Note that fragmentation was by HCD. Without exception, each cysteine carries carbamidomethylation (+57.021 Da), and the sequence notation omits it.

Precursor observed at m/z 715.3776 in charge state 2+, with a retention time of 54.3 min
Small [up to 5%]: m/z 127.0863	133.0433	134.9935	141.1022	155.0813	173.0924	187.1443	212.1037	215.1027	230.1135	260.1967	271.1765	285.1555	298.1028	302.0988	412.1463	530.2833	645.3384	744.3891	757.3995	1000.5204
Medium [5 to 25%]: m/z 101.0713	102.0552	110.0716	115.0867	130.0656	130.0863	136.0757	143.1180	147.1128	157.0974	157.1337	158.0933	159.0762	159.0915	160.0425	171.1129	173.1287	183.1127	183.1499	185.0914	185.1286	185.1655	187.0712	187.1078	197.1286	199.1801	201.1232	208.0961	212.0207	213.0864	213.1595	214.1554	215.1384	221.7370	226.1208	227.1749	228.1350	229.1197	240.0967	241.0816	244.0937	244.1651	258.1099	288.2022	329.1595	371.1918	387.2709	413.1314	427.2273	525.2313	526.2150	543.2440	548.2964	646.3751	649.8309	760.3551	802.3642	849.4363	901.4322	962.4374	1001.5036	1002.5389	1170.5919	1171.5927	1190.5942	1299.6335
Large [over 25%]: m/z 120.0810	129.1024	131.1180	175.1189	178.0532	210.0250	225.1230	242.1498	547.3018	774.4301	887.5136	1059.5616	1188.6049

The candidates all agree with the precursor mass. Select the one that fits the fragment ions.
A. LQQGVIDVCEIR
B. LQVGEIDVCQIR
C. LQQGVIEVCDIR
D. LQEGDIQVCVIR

Final answer: D, LQEGDIQVCVIR.

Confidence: high, 99%
Assigned peaks: Imm-Q at 101.0713, Imm-E at 102.0552, Imm-C(cam) at 133.0433, y1-NH3 at 158.0933, internal-EG-CO at 159.0762, y1 at 175.1189, internal-VI-CO at 185.1655, internal-EG at 187.0712, internal-DI-CO at 201.1232, internal-VI at 213.1595, a2 at 214.1554, b2-NH3 at 225.1230, internal-QV at 228.1350, internal-DI at 229.1197, internal-QE-CO at 230.1135, internal-QE-H2O at 240.0967, b2 at 242.1498, internal-QE at 258.1099, y2-NH3 at 271.1765, y2 at 288.2022, internal-EGD at 302.0988, b3 at 371.1918, y3 at 387.2709, b5-H2O at 525.2313, b5-NH3 at 526.2150, y9^2 at 530.2833, b5 at 543.2440, y4 at 547.3018, y5 at 646.3751, y11-H2O^2 at 649.8309, y6-NH3 at 757.3995, y6 at 774.4301, y7 at 887.5136, y8 at 1002.5389, y9 at 1059.5616, y10-H2O at 1170.5919, y10-H2O+i at 1171.5927, y10 at 1188.6049, y11-NH3 at 1299.6335